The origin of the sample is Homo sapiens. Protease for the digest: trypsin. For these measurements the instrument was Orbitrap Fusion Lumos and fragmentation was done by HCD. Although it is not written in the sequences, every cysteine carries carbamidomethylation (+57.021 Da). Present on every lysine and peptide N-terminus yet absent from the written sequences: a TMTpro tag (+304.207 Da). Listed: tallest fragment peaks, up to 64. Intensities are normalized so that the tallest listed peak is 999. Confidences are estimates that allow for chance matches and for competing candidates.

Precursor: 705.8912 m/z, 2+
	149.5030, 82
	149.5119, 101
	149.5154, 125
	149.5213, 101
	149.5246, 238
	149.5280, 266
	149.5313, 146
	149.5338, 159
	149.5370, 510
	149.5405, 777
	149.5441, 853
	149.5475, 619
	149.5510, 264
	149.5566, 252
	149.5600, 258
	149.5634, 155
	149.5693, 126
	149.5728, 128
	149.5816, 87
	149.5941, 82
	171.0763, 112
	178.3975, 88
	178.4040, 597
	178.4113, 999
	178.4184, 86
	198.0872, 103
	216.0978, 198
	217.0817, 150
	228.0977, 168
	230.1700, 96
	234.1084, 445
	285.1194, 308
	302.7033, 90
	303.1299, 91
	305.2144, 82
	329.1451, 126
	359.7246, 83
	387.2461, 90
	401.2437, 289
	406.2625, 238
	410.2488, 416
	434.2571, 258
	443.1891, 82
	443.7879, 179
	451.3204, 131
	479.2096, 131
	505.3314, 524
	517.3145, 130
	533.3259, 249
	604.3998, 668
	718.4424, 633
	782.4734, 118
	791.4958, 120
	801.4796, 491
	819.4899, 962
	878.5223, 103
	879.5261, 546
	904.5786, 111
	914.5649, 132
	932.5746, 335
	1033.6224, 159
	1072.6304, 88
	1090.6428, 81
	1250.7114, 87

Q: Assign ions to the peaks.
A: 234.1084 is y2, 479.2096 is y5, 406.2625 is b1, 505.3314 is b2, 604.3998 is b3, 718.4424 is b4, 819.4899 is b5, 932.5746 is b6, 1033.6224 is b7, 1090.6428 is b8, 216.0978 is y2-H2O, 217.0817 is y2-NH3, 303.1299 is y3-H2O, 801.4796 is b5-H2O, 914.5649 is b6-H2O, 1072.6304 is b8-H2O, 791.4958 is a5, 904.5786 is a6, 305.2144 is intact tag

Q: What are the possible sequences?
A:
1. TVVNTITGSTN (confident, 99%)

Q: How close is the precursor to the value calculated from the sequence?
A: The error is -0.6 ppm, given a calculated m/z of 705.8916.

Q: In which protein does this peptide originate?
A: AP-3 complex subunit mu-2 (AP3M2, P53677), residues 142 to 152.

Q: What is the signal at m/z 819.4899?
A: m/z 819.4899 is due to b5, that is, the first 5 residues (TVVNT), charge 1+.